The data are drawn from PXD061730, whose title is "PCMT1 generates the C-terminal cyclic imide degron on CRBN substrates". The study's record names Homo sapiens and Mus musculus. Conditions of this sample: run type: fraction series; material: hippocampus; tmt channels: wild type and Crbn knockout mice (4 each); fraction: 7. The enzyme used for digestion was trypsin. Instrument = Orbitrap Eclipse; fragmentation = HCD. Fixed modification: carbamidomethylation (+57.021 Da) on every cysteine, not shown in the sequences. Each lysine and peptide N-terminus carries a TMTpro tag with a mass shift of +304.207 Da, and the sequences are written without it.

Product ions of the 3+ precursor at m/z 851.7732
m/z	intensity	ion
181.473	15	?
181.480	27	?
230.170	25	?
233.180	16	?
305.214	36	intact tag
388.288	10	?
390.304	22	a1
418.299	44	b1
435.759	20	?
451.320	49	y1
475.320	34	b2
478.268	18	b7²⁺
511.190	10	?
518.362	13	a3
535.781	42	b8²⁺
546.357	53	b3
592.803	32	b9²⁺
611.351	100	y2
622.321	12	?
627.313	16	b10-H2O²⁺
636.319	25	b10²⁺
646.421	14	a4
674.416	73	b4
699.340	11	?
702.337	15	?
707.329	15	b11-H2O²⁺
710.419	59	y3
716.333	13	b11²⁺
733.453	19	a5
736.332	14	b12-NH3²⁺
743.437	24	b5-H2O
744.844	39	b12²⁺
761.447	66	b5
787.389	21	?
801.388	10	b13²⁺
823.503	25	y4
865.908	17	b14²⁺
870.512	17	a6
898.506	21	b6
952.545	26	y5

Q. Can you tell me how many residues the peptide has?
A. Peptide length = 18 residues.

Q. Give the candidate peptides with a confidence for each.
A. IGAQSHGDNSCGIEIVCK, probability 0.99

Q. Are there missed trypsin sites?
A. No missed cleavages.